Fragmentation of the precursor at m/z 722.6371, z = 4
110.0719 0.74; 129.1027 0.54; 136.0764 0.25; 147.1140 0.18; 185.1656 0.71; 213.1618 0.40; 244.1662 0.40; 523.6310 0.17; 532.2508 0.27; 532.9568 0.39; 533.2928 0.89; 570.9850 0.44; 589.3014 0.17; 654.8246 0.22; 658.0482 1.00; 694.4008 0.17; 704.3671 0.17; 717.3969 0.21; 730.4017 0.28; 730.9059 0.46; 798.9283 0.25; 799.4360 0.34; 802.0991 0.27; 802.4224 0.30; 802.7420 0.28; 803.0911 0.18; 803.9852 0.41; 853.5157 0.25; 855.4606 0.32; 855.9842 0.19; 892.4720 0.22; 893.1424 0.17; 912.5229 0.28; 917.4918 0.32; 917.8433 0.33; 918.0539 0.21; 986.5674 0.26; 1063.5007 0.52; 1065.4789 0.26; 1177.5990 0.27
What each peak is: a2+ 185.1656, y1-H2O+ 129.1027, b2+ 213.1618, y2+ 244.1662, y14-H2O++ 802.4224, y10+ 1177.5990, imm. Y 136.0764, y11++ 654.8246, y24+++ 892.4720, b16++ 855.9842, y1+ 147.1140, y10++ 589.3014, y12++ 704.3671
Candidate: VIISAPAKEEDITIVMGVNEEKYNPK [possible, 60%]

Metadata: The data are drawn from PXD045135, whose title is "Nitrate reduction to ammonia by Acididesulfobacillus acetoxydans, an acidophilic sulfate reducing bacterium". The sample comes from Acididesulfobacillus acetoxydans. Proteins were cut into peptides with trypsin. MS/MS on Orbitrap Exploris 480, fragmentation by HCD.